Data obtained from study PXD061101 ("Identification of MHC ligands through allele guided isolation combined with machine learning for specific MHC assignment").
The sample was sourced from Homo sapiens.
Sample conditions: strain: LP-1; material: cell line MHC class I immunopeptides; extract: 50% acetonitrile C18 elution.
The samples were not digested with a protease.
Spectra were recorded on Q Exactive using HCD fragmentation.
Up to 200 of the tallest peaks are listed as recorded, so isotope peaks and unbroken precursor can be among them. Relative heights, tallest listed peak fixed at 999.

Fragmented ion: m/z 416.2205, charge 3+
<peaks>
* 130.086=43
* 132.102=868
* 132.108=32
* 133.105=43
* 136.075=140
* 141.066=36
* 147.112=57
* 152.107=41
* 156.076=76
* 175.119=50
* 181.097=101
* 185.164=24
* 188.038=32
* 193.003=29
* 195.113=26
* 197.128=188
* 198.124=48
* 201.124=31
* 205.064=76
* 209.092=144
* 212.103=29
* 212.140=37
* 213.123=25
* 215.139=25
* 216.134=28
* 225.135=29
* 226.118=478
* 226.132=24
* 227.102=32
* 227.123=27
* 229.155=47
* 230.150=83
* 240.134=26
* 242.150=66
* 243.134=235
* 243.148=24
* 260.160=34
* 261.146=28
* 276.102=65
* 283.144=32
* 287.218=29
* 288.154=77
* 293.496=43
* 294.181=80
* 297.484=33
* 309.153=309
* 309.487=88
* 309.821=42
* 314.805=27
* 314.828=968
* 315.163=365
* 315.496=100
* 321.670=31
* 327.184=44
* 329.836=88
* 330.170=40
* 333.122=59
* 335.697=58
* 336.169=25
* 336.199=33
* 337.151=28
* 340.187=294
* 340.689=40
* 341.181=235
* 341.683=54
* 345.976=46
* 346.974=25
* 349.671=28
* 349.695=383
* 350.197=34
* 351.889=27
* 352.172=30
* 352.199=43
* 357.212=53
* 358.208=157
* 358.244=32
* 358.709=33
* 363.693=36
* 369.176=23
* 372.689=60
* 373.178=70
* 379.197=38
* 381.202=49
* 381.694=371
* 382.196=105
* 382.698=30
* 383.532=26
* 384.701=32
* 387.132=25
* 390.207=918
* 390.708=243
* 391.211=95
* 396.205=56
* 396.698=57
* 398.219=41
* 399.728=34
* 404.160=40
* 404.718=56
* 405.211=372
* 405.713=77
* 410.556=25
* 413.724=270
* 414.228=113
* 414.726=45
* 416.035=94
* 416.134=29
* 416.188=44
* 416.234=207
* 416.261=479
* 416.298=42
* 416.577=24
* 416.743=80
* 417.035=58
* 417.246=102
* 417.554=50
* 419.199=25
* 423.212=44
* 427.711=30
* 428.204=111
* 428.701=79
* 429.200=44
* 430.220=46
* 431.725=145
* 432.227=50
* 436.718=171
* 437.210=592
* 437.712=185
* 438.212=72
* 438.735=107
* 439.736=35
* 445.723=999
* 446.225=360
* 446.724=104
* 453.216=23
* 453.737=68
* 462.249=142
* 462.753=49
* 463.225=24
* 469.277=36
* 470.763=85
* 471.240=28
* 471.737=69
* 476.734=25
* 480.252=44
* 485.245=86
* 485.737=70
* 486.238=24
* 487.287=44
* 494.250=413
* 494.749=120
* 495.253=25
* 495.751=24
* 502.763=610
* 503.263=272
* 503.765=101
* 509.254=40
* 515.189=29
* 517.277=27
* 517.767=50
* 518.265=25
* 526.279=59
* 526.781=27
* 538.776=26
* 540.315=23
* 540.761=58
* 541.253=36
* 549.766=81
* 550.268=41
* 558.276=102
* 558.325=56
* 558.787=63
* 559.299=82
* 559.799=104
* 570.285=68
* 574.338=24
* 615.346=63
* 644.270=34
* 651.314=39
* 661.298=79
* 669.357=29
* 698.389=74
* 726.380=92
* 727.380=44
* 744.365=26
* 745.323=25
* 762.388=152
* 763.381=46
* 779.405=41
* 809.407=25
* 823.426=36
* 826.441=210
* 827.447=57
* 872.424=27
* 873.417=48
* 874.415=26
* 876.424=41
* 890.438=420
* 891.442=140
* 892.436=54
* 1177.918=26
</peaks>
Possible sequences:
1. KTKEAGM(+15.99)QPQL, probability 0.99
Calculated mass: 1245.6387 Da
Precursor error: +0.8 ppm
Explained intensity: 35%
Protein match: Hypoxia up-regulated protein 1 (HYOU1, Q9Y4L1)
Taxon: Homo sapiens
Neutral mass: 1245.640 Da
Stretches of unproven order: K1-T2
Labelled peaks: 132.102 [y1], 133.105 [y1 iso1], 212.140 [b2-H2O], 213.123 [b2-NH3], 230.150 [b2], 242.150 [y2-H2O], 243.134 [y2-NH3], 260.160 [y2], 276.102 [AGM(+15.99) internal], 333.122 [GM(+15.99)Q internal], 340.187 [y3-NH3], 357.212 [y3], 358.244 [b3], 372.689 [b7-H2O++], 373.178 [b7-NH3++], 381.694 [b7++], 382.196 [b7++ iso1], 382.698 [b7++ iso2], 404.160 [AGM(+15.99)Q internal], 436.718 [b8-H2O++], 437.210 [b8-NH3++], 437.712 [b8-NH3++ iso1], 438.212 [b8-NH3++ iso2], 445.723 [b8++], 446.225 [b8++ iso1], 446.724 [b8++ iso2], 469.277 [b4-H2O], 485.245 [b9-H2O++], 485.737 [b9-NH3++], 486.238 [b9-NH3++ iso1], 487.287 [b4], 494.250 [b9++], 494.749 [b9++ iso1], 495.253 [b9++ iso2], 495.751 [b9++ iso3], 509.254 [y9++], 540.315 [b5-H2O], 549.766 [b10-NH3++], 550.268 [b10-NH3++ iso1], 558.276 [b10++], 558.325 [b5], 615.346 [b6], 744.365 [b7-H2O], 826.441 [b8-CH4SO], 827.447 [b8-CH4SO iso1], 872.424 [b8-H2O], 873.417 [b8-NH3], 874.415 [b8-NH3 iso1], 890.438 [b8], 891.442 [b8 iso1]